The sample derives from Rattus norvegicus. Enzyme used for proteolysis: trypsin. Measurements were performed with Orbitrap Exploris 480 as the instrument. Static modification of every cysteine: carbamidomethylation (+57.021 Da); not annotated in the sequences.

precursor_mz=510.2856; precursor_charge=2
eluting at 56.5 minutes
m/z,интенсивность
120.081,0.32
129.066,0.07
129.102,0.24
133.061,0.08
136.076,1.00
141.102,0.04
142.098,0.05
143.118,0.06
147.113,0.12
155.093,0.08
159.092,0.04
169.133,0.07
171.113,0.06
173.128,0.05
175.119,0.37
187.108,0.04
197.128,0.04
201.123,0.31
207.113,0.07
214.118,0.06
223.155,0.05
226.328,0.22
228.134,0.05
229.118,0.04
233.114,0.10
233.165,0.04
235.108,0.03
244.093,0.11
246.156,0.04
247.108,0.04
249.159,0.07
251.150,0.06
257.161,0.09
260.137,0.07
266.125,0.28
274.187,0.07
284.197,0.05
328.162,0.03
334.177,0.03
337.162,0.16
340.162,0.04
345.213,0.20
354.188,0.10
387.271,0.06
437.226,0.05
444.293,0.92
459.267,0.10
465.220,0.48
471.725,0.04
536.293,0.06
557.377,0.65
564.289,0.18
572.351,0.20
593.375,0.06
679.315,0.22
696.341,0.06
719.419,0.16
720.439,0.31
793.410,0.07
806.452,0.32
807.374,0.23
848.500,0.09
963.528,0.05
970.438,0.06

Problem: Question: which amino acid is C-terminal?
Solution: Arginine, written R.

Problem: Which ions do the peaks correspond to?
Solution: 120.081 (Imm-F) | 175.119 (y_1) | 214.118 (b_3) | 246.156 (y_2) | 459.267 (y_4) | 572.351 (y_5) | 719.419 (y_6) | 806.452 (y_7)

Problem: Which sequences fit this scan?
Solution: GGVSFLNVAR (prob. 99%)

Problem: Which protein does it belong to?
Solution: Calcium-binding and coiled-coil domain-containing protein 1 (Calcoco1, Q66HR5), residues 13 to 22.

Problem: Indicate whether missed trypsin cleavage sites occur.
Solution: The peptide contains none.

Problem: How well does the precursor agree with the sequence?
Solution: That is an error of +0.7 ppm, since the calculated m/z is 510.2853.